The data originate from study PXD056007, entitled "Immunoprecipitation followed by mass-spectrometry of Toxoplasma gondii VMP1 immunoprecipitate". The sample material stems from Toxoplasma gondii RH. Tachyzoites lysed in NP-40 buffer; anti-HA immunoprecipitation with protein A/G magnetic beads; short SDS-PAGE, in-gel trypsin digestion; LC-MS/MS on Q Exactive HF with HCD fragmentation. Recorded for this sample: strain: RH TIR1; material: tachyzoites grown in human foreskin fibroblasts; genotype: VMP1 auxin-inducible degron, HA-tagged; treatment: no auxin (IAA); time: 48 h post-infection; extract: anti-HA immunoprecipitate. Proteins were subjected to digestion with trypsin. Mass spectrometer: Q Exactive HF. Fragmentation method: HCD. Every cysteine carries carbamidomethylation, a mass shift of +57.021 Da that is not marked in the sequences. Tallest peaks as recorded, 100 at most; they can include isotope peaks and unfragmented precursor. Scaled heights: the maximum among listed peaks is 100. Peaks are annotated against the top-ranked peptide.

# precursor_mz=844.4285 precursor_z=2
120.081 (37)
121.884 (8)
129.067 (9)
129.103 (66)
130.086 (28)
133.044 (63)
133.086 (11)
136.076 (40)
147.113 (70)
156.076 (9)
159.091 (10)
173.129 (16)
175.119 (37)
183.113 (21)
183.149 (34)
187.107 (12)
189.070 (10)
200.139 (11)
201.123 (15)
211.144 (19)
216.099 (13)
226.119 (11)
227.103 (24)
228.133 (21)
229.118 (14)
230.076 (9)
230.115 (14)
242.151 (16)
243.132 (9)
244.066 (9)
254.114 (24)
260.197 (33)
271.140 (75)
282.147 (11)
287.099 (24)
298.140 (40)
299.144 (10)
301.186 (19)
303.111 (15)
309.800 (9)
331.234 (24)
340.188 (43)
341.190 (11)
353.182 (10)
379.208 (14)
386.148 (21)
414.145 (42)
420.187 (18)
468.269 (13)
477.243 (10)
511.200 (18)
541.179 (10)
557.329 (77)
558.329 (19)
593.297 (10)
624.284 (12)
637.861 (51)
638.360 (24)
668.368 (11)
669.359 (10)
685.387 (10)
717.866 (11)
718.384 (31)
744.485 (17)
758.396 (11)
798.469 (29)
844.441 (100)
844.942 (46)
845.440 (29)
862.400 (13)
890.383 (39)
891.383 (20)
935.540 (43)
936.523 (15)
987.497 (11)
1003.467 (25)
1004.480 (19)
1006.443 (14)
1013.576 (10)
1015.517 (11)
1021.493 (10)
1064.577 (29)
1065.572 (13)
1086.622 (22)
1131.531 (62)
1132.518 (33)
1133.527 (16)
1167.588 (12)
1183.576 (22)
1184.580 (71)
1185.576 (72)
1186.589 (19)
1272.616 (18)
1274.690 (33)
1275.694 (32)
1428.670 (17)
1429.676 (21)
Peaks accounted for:
  147.113 y1
  260.197 y2
  331.234 y3
  557.329 y5
  685.387 y6
  798.469 y7
  935.540 y8
  468.269 y8++
  1064.577 y9
  637.861 y11++
  717.866 y12++
  254.114 b3
  414.145 b4
  511.200 b5
  624.284 b6
  890.383 b8
  1003.467 b9
  1131.531 b10
  1428.670 b13
  129.103 y1-H2O
  130.086 y1-NH3
  668.368 y6-NH3
  226.119 a3
  386.148 a4
  298.140 internal PEA
  340.188 internal PLE
  379.208 internal HLQ
  477.243 internal PLEH
  718.384 internal PLEHLQ
  133.044 immonium C(cam)
  299.144 internal PEA isotope
  341.190 internal PLE isotope
  558.329 y5 isotope
  638.360 y11++ isotope
  891.383 b8 isotope
  1065.572 y9 isotope
  1429.676 b13 isotope
Call: VN(-17.03)GCPLEHLQPEALK (moderate, 70%)
Measured neutral mass: 1686.842 Da